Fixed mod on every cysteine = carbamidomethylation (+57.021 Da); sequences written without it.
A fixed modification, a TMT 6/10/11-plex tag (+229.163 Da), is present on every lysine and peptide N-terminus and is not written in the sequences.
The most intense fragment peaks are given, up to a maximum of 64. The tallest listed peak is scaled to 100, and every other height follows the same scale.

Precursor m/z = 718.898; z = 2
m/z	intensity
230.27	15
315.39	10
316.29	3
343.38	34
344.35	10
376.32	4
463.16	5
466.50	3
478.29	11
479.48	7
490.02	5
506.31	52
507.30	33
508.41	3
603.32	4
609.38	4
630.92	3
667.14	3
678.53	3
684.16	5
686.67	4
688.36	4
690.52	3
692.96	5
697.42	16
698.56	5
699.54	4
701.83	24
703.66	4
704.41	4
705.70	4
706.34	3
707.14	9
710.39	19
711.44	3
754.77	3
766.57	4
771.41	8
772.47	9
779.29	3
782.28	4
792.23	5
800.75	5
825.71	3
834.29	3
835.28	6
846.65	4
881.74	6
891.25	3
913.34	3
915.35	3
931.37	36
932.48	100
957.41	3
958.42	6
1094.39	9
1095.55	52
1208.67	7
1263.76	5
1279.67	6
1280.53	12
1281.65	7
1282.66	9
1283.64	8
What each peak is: 315.39 (a1) | 343.38 (b1) | 463.16 (y4-NH3) | 478.29 (a2) | 506.31 (b2) | 603.32 (b3) | 771.41 (b5) | 834.29 (y7) | 913.34 (y8-H2O) | 931.37 (y8) | 957.41 (b6) | 1094.39 (y9)
Candidates: {"LYPPAWGTFR": "probable"}
PTMs: only the fixed ones
Formula: C68[13C]4H102N15[15N]O15
Monoisotopic mass: 1435.7815 Da
Cleavages seen: 5 of 9
Protein: Cholesterol 24-hydroxylase (Cyp46a1, Q9WVK8)
Position in protein: 363-372
Observed mass: 1435.781 Da
Residues the ladder does not order: P4-A5, G7-R10

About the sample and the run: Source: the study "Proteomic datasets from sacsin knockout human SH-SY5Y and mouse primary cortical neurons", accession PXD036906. Derived from Mus musculus. Cleavage enzyme: trypsin. Fragmentation was done with CID. MS2 resolution: low (0.5 m/z tolerance).